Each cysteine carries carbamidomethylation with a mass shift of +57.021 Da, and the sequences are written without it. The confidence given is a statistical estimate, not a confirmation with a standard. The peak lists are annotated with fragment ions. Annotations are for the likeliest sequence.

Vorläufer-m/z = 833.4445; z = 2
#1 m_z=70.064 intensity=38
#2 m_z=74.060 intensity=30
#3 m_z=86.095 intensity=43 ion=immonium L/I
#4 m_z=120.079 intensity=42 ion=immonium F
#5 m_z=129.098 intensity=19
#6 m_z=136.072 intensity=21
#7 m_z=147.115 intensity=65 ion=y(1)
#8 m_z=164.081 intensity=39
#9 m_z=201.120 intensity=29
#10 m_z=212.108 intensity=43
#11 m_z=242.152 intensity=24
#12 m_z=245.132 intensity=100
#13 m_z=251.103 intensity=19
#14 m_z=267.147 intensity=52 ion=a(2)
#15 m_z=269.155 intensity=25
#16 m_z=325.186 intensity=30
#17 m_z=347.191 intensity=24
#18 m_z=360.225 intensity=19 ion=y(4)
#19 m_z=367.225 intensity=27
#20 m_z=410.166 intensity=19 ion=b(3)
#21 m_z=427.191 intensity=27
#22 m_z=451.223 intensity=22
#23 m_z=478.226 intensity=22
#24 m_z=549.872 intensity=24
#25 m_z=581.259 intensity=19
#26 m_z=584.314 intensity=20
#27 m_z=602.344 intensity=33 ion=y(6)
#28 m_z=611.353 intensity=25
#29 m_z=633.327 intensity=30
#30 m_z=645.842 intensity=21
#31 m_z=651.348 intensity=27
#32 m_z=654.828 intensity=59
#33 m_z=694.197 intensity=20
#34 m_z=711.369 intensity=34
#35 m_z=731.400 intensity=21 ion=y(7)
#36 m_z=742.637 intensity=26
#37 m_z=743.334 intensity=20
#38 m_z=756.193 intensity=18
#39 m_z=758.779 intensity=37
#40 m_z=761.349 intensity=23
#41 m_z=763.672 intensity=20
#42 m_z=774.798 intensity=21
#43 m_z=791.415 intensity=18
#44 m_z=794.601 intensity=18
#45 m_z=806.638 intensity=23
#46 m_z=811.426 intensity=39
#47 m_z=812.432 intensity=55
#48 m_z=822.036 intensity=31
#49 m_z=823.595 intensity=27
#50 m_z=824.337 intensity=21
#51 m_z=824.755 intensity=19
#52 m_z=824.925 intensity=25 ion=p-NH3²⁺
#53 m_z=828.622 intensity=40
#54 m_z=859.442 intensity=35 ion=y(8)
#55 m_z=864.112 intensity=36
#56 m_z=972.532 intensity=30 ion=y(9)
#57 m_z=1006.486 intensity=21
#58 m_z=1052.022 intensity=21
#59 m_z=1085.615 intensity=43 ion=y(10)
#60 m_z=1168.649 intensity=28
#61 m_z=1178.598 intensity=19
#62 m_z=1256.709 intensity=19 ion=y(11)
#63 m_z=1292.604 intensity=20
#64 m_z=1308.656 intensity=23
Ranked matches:
1. FFDK(+43.01)ILQEEIGGVK (very likely)
Elemental formula: C77H120N18O23
Calculated mass: 1664.8774 Da
Precursor error: -1.8 ppm
Matched intensity: 24%
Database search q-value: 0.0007
Residues whose order the peaks leave open: F1-D3, E9-I10, G11-V13

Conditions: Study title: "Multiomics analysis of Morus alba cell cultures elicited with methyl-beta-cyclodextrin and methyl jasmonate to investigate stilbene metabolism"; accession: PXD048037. Sample species: Morus alba. The enzyme used for digestion was trypsin. Spectra were recorded on 6550 iFunnel Q-TOF LC/MS using CID fragmentation.